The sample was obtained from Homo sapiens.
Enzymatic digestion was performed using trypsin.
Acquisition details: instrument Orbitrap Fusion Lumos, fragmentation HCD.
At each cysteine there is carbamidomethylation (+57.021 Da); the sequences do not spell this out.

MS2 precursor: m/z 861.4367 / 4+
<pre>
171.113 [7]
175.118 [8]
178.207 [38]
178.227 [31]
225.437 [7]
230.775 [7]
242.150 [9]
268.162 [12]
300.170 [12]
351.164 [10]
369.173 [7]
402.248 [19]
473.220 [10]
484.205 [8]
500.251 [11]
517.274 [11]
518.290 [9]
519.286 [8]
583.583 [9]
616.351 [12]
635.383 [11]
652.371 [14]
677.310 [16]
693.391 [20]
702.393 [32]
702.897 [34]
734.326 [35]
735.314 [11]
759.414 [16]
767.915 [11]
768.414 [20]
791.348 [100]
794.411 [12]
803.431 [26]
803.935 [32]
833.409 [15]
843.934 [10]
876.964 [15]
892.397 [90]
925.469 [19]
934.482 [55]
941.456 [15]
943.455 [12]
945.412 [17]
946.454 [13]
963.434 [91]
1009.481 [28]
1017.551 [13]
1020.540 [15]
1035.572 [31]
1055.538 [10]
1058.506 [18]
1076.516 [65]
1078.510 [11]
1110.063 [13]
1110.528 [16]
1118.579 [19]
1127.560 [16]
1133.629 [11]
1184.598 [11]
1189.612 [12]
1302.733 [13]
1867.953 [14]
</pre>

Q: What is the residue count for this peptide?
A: The peptide has 32 residues.

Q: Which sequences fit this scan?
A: LWK(+114.04)AIHTAPVATMAFDPTSTLLATGGCDGAVR - very strong

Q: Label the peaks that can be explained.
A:
791.348	y8
963.434	y10
892.397	y9
1076.516	y11
934.482	b16^2+
734.326	y7
702.897	b12^2+ iso1
702.393	b12^2+
803.935	b14^2+ iso1
1035.572	b8
803.431	b14^2+
693.391	b12-H2O^2+
402.248	y4
1118.579	b20-H2O^2+
925.469	b16-H2O^2+
1058.506	y11-H2O
945.412	y10-H2O
1127.560	b20^2+
677.310	y6
876.964	b15^2+
1867.953	b16
1302.733	b11
1017.551	b8-H2O
946.454	y19-NH3^2+
300.170	b2
616.351	b10^2+
1189.612	y12
517.274	y5
500.251	y5-NH3
767.915	b13^2+
473.220	y10-H2O^2+
518.290	b8^2+
175.118	y1
171.113	int. VA